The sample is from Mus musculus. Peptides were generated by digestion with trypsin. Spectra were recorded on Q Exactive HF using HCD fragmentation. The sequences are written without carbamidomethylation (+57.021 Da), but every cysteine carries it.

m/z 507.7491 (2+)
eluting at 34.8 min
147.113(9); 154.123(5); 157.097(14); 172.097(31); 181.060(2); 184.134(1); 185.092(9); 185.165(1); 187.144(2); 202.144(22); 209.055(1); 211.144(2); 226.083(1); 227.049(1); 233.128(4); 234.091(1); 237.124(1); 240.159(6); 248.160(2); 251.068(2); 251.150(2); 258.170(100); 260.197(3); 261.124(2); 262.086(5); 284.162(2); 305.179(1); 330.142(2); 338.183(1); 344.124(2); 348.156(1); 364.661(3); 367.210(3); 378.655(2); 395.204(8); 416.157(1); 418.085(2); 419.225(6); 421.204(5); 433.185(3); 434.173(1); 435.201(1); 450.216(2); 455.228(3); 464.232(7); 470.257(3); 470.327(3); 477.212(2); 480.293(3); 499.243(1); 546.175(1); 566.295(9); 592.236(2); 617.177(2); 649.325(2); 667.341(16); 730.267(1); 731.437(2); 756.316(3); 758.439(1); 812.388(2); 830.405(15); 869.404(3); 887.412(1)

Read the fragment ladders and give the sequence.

The neutral mass calculated from the precursor m/z 507.7491 and charge 2+ is 1013.484 Da.

Start at 19.018 (water plus a proton) and follow the y series from the C-terminus:
y1 147.113: +128.095 = K
y2 248.160: +101.047 = T
y3 305.179: +57.019 = G
y? 419.225: +114.046 = perhaps N, or G + G
y? 566.295: +147.070 = F
y? 667.341: +101.046 = T
y? 830.405: +163.064 = Y
From the last y ion up to MH+: 184.09 = possibly P + S

b ladder, starting at 1.007 for a proton, read from the N-terminus:
b2 185.092: +184.085 = possibly P + S
b3 348.156: +163.064 = Y

These singly charged ions give only part of the sequence: [184.085 Da]YTF[114.046 Da]GTK.

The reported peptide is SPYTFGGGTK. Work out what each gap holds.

184.085 = SP (calculated 184.085)
114.046 = GG (calculated 114.043)
Total: 1013.482 Da calculated, 1013.484 Da from the precursor.

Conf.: 0.99
Identified fragments:
y7: 667.341
y8: 830.405
a2: 157.097
y6: 566.295
b2: 185.092
y1: 147.113
y9++: 464.232
y5: 419.225
y9-H2O++: 455.228
y8-H2O: 812.388
y2: 248.160
y7-H2O: 649.325
b3-H2O: 330.142
b3: 348.156
y3: 305.179